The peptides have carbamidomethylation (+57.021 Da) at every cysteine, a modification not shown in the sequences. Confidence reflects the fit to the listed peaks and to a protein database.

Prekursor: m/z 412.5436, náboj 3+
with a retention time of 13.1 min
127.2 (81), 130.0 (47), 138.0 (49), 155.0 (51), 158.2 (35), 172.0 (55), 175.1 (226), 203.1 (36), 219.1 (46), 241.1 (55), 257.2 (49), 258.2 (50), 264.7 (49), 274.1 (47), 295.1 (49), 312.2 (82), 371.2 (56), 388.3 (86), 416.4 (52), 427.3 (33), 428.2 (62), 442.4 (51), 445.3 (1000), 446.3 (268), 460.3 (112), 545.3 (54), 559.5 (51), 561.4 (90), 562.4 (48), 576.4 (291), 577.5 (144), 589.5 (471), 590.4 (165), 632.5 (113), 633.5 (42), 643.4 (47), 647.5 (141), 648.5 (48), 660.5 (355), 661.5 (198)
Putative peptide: TRTTEAMGNVR - 99%
PTMs: none | Theoretical neutral mass: 1234.6088 Da | Mass error: +0.1 ppm | Backbone bonds with an ion: 7 of 10 | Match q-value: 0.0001 | Source protein: ATP synthase subunit b 2 (atpF2, A9VYW8) | Location: 156-166 | Order not fixed by the main ion series: T1-R2, N9-V10
Fragment annotation:
| m/z | ion |
|---|---|
| 158.2 | y1-NH3 |
| 175.1 | y1 |
| 257.2 | y2-NH3 |
| 258.2 | b2 |
| 388.3 | y3 |
| 442.4 | b4-H2O |
| 445.3 | y4 |
| 446.3 | y4 isotope |
| 460.3 | b4 |
| 576.4 | y5 |
| 577.5 | y5 isotope |
| 589.5 | b5 |
| 590.4 | b5 isotope |
| 647.5 | y6 |
| 648.5 | y6 isotope |
| 660.5 | b6 |
| 661.5 | b6 isotope |

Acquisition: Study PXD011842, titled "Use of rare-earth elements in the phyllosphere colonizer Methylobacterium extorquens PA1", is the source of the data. Sample species: Methylorubrum extorquens PA1. Conditions of this sample: strain: PA1; material: bacterial cells. Proteins were subjected to digestion with trypsin. Spectra were acquired by HCD fragmentation; the instrument was Orbitrap Fusion. Fragment masses are of low resolution, good to about 0.5 m/z.